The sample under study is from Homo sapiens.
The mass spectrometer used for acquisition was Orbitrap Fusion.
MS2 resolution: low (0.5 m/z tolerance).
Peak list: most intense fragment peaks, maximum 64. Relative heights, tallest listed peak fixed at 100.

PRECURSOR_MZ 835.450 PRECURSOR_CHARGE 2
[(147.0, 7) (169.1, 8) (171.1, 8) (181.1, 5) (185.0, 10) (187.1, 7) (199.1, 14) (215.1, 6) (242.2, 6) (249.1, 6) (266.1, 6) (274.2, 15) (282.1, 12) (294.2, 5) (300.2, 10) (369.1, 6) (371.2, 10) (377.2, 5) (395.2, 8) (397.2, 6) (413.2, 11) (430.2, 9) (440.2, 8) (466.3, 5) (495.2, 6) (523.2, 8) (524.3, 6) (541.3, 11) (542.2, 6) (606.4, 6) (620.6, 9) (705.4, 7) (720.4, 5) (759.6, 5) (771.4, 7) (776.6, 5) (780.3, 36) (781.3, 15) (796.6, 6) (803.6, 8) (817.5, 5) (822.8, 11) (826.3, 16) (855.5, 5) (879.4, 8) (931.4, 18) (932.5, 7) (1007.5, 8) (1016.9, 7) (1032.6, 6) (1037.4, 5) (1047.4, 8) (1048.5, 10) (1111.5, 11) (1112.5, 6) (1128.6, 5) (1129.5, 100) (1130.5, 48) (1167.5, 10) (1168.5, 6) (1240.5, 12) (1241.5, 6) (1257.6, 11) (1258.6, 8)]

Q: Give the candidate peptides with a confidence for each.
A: TPTLQPTPEVHNGLR(+10)
Confidence: 99%

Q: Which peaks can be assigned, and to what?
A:
m/z 185.0: y1 +R(+10)
m/z 606.4: y5
m/z 705.4: y6 +V
m/z 931.4: y8 +PE
m/z 466.3: y8++
m/z 1032.6: y9 +T
m/z 1129.5: y10 +P
m/z 1257.6: y11 +Q
m/z 199.1: b2 +TP
m/z 300.2: b3 +T
m/z 413.2: b4 +L
m/z 541.3: b5 +Q
m/z 1111.5: y10-H2O
m/z 1240.5: y11-NH3
m/z 181.1: b2-H2O
m/z 282.1: b3-H2O
m/z 395.2: b4-H2O
m/z 523.2: b5-H2O
m/z 1047.4: b10-NH3
m/z 171.1: a2
m/z 826.3: prec-H2O++
m/z 932.5: y8 M+1
m/z 1130.5: y10 M+1
m/z 1241.5: y11-NH3 M+1
m/z 1258.6: y11 M+1

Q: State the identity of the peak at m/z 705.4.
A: The ion y6 accounts for m/z 705.4: the last 6 residues (VHNGLR), charge 1+.

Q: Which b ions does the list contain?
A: b2, b3, b4 and b5.

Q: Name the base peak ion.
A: The annotation at m/z 1129.5 is y10, which stands for the last 10 residues (PTPEVHNGLR), charge 1+.

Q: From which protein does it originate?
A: Zinc finger CCCH domain-containing protein 11A (ZC3H11A, O75152), residues 179 to 193 (other genes whose proteins hold it: 2).